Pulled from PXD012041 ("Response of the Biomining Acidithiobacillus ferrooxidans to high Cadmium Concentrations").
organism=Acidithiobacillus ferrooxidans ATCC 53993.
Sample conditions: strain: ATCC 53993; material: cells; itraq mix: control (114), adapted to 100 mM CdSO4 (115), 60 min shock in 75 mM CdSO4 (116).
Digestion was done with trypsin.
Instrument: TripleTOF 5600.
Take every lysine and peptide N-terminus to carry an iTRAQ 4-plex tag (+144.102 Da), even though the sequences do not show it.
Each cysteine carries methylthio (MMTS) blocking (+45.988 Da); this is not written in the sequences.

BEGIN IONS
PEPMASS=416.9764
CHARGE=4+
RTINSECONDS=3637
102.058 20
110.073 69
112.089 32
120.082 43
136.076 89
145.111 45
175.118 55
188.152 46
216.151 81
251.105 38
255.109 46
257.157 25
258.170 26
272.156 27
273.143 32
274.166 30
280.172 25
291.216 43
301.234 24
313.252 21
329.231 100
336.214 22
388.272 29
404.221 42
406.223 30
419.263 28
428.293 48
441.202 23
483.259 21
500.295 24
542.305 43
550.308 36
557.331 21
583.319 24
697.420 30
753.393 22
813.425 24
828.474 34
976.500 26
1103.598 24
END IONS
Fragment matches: 136.076 (Y immonium), 175.118 (y1), 188.152 (a1), 280.172 (y4²⁺), 301.234 (a2), 329.231 (b2), 428.293 (b3), 542.305 (y4-NH3), 557.331 (b4), 697.420 (y5-H2O), 813.425 (y6-NH3), 976.500 (y7-NH3)
Rank 1: ALVEDYDRIRDR
Est. probability: 0.90
Mods: only the fixed ones | Calculated mass: 1663.8764 Da | Precursor error: +0.1 ppm | Bonds covered: 5 of 11 | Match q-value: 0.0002 | Protein match: CbbBc protein (DN052_07920, A0A2W1K411) | Position in protein: 563-574 | Protein's organism: Acidithiobacillus ferrooxidans